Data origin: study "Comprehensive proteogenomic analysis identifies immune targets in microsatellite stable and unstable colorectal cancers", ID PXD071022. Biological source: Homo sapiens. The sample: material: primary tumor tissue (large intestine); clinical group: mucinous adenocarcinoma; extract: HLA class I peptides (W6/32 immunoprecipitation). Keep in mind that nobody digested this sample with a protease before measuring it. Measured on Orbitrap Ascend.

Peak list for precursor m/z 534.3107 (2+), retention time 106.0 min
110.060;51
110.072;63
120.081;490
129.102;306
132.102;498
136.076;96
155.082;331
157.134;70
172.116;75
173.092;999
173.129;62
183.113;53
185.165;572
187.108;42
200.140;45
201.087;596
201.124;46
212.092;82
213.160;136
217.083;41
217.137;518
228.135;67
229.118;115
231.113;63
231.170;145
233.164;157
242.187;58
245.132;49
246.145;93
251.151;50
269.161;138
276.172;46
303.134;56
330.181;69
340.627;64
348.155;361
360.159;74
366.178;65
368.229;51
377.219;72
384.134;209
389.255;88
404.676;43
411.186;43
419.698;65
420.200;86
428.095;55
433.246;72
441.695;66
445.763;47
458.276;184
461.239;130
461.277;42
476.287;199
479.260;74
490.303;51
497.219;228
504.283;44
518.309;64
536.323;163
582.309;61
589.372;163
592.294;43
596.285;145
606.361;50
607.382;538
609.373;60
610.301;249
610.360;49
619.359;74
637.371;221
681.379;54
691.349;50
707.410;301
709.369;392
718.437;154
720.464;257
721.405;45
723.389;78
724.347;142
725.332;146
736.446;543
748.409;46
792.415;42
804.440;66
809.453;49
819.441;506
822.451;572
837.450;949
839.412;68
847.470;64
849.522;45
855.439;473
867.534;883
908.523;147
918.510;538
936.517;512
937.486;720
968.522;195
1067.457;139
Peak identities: 132.102: y1 | 231.170: y2 | 607.382: y5 | 720.464: y6 | 867.534: y7 | 201.087: b2 | 348.155: b3 | 461.239: b4 | 837.450: b7 | 936.517: b8 | 461.277: y4-H2O | 589.372: y5-H2O | 849.522: y7-H2O | 819.441: b7-H2O | 918.510: b8-H2O | 173.092: a2 | 433.246: a4 | 809.453: a7 | 908.523: a8 | 173.129: int TV-CO | 183.113: int TV-H2O | 201.124: int TV | 242.187: int IK | 276.172: int KF | 377.219: int KFT | 389.255: int FIK | 476.287: int KFTV | 490.303: int IKFT | 536.323: int FIKF | 120.081: immonium F
Candidates:
#1 AEFIKFTVI: 99%
Calculated monoisotopic mass: 1066.6063 Da | Explained intensity: 47% | Bonds covered: 5 of 8 | Neutral mass: 1066.607 Da | Residues the ladder does not order: A1-E2, K5-T7
Looks chimeric with: VLMDHILNL, 2+, precursor 534.30. Ions: 213.160: b2 | 246.145: y2 | 596.285: b5 | 609.373: y5 | 709.369: b6 | 822.451: b7 | 855.439: y7 | 968.522: y8